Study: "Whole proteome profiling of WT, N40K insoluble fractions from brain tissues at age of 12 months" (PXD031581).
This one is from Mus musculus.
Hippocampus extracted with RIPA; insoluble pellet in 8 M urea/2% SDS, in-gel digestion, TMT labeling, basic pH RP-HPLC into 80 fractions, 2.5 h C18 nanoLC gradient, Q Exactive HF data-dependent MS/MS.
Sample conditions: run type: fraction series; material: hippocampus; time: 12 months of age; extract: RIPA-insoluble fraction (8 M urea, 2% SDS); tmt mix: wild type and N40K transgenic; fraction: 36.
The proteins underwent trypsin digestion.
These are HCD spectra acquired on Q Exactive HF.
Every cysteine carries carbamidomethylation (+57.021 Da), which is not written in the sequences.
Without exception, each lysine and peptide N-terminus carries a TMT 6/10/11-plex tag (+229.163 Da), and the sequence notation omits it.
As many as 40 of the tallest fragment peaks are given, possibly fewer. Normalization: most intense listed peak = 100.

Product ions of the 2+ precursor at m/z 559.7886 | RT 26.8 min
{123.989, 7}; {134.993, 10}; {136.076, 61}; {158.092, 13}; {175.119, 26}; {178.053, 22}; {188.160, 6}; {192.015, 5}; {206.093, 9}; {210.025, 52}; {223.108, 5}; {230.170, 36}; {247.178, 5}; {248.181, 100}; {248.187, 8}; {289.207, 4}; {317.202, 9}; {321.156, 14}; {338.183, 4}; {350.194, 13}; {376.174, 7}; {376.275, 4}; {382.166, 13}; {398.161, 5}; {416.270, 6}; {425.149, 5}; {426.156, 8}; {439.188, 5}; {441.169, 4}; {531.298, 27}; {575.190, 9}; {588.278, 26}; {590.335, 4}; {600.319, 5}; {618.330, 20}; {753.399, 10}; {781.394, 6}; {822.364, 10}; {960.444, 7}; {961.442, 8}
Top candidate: SVDSYYR (99%)
Monoisotopic mass: 1117.5607 Da
Precursor mass error: +1.8 ppm
Intensity explained: 45%
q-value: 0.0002
From protein: MKIAA0327 splice variant 1 (Pcdhga2, Q8CHE5)
Taxon: Mus musculus
Assignments:
* 136.076 = imm(Y)
* 230.170 = whole tag
* 531.298 = b3
* 588.278 = y4
* 175.119 = y1
* 618.330 = b4
* 321.156 = y2-NH3
* 158.092 = y1-NH3
* 753.399 = a5
* 317.202 = b1
* 416.270 = b2
* 781.394 = b5
* 600.319 = b4-H2O
* 590.335 = a4
* 338.183 = y2
* 289.207 = a1